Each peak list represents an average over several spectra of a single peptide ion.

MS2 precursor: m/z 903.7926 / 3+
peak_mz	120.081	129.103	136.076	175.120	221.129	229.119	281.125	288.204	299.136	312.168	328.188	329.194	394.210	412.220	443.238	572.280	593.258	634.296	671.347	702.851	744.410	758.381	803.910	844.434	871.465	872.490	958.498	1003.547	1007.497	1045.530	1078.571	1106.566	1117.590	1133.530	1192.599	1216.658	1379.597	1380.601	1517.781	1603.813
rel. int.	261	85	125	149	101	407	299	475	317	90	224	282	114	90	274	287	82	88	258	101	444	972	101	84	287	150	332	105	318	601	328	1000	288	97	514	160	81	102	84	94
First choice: TFDNRPLYVPNSLFSSISVENPGR
Assignment confidence: 99%
Mods: none; Formula: C121H185N33O38; Backbone bonds with an ion: 15 of 23; Protein's organism: Escherichia coli; Order not shown by the fragments: T1-R5, P6-L7, P10-S12, P22-G23
Assigned peaks: imm(F) 120.081; imm(Y) 136.076; y1 175.120; a2 221.129; int(VE) 229.119; int(PNS-H2O) 281.125; int(PNS) 299.136; y3-NH3 312.168; y3 329.194; int(PNSL) 412.220; y4 443.238; y5 572.280; b5 634.296; y6 671.347; b12++ 702.851; y7 758.381; b7 844.434; y8 871.465; y9 958.498; b8 1007.497; y10 1045.530; a9 1078.571; b9 1106.566; y11 1192.599; b13 1517.781; y15 1603.813

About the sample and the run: The specimen is from Escherichia coli. Frag. method: HCD.